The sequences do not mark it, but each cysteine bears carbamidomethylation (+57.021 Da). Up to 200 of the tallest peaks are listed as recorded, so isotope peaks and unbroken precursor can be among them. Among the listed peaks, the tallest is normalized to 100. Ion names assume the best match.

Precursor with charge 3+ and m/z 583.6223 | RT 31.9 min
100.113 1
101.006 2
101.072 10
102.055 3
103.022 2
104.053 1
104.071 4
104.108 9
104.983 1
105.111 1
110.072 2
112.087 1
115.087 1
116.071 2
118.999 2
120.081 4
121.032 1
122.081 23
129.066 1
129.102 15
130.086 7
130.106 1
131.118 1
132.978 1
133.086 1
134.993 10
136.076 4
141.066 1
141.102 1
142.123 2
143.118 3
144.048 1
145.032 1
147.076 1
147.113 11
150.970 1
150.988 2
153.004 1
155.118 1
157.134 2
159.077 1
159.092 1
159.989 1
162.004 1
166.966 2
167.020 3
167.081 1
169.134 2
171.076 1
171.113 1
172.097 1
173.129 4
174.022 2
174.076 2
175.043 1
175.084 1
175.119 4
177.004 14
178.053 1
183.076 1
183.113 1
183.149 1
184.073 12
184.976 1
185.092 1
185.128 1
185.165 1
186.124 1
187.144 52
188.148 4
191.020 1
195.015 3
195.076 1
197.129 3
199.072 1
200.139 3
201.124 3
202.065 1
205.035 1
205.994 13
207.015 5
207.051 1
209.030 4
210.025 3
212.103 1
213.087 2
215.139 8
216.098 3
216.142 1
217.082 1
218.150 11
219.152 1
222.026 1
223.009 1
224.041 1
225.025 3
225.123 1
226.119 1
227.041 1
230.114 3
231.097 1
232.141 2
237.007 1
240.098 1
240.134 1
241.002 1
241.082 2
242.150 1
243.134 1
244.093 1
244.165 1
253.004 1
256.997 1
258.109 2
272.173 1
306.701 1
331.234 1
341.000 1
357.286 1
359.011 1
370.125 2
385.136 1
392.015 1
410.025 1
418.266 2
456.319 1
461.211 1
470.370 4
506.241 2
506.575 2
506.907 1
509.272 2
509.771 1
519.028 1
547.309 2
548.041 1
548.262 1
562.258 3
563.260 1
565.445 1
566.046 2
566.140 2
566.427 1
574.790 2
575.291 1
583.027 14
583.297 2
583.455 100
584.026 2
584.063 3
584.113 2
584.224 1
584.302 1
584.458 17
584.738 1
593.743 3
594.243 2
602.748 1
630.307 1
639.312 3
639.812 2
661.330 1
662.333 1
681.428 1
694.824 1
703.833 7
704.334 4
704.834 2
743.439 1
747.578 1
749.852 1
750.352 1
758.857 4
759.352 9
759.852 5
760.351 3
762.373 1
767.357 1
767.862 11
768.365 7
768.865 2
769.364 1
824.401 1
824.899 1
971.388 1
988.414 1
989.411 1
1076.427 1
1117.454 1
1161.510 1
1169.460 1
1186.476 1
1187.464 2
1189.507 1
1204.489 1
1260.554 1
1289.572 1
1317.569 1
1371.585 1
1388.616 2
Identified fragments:
* 147.11 = y1 +K
* 218.15 = y2 +A
* 331.23 = y3 +L
* 418.27 = y4 +S
* 547.31 = y5 +E
* 509.27 = y9^2
* 574.79 = y10^2 +M
* 639.31 = y11^2 +E
* 703.83 = y12^2 +E
* 767.86 = y13^2 +Q
* 824.40 = y14^2 +L
* 215.14 = b2 +TL
* 129.10 = y1-H2O
* 130.09 = y1-NH3
* 200.14 = y2-H2O
* 201.12 = y2-NH3
* 630.31 = y11-H2O^2
* 694.82 = y12-H2O^2
* 758.86 = y13-H2O^2
* 759.35 = y13-NH3^2
* 197.13 = b2-H2O
* 187.14 = a2
* 101.07 = immonium Q
* 102.06 = immonium E
* 104.05 = immonium M
* 112.09 = immonium R-NH3
* 130.11 = y1-H2O isotope
* 188.15 = a2 isotope
* 216.14 = b2 isotope
* 219.15 = y2 isotope
* 509.77 = y9^2 isotope
* 575.29 = y10^2 isotope
* 639.81 = y11^2 isotope
* 704.33 = y12^2 isotope
* 704.83 = y12^2 2nd isotope
* 759.85 = y13-NH3^2 isotope
* 760.35 = y13-NH3^2 2nd isotope
* 768.37 = y13^2 isotope
* 768.87 = y13^2 2nd isotope
* 769.36 = y13^2 3rd isotope
* 824.90 = y14^2 isotope
Sequence: TLQEEMARQDESLAK
How sure: weak
Competing matches: TLQEEMARQDESIAK - weak
The I/L forms fit the peaks equally well.
Observed mass: 1747.845 Da

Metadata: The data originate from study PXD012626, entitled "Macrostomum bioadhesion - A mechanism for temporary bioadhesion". The origin of the sample is Macrostomum lignano. Digested with trypsin. The spectra come from Q Exactive, and fragmentation was by HCD.